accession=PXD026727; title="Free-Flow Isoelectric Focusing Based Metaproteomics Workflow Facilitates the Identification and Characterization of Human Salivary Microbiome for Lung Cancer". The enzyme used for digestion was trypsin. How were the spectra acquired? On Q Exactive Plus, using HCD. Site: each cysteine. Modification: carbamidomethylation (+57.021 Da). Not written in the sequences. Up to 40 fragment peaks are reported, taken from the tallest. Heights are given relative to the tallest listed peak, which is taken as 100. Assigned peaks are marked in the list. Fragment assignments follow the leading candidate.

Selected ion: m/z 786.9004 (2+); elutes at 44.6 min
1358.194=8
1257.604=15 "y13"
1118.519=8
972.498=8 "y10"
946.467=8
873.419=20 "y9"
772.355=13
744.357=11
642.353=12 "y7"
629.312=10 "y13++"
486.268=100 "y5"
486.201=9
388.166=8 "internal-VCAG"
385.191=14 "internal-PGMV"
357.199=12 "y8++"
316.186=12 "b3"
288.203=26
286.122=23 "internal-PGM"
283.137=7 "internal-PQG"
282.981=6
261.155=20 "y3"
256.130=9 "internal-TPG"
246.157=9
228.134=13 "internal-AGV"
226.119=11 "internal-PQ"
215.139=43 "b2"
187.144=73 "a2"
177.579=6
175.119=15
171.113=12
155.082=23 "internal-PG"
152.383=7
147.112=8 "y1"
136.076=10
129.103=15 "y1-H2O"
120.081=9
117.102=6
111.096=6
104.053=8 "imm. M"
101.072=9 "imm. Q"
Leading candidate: TITPGMVCAGVPQGGK
Confidence: near certain
Precursor error: +4.0 ppm
Explained intensity: 74%
Backbone bonds with an ion: 9 of 15
Precursor neutral mass: 1571.786 Da